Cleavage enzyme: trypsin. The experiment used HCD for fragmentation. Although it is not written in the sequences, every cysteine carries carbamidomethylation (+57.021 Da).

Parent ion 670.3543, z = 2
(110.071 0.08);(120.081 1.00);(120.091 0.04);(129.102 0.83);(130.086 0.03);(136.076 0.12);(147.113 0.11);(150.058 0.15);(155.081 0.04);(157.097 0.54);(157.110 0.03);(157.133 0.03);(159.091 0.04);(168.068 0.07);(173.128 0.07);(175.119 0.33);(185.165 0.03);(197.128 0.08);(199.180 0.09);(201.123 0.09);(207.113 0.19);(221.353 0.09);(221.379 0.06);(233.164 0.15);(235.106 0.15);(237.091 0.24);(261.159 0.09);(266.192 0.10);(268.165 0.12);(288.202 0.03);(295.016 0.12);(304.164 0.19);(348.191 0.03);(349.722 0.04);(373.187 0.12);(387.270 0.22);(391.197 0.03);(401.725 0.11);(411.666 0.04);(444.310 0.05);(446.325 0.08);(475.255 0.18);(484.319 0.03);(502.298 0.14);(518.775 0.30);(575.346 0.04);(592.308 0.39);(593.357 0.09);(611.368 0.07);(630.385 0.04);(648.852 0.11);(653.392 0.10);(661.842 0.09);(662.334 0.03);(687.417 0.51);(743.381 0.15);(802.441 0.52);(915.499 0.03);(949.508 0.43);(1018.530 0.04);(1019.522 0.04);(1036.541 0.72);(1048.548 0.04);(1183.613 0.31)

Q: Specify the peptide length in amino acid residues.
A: Number of residues: 11.

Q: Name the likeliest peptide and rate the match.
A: (carb)-IFSFDGKDVLR, probability 99%

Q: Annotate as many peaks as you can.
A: y1 (175.12), y2 (288.20), y3 (387.27), y4 (502.30), y6 (687.42), y7 (802.44), y7^2 (401.73), y8 (949.51), y8^2 (475.26), y9 (1036.54), y9^2 (518.78), y10 (1183.61), y10^2 (592.31), b1 (157.10), b2 (304.16), b3 (391.20), y9-H2O (1018.53), y9-NH3 (1019.52), b3-H2O (373.19), a1 (129.10), prec-NH3^2 (661.84), int(FS-CO) (207.11), int(FS) (235.11), imm(F) (120.08)

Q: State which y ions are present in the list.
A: y1, y2, y3, y4, y6, y7, y8, y9 and y10.

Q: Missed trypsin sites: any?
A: n = 1; after K7.

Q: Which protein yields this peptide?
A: Collagen alpha-1(XVIII) chain (COL18A1, P39060), residues 1671 to 1681.

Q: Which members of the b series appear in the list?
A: b1, b2 and b3.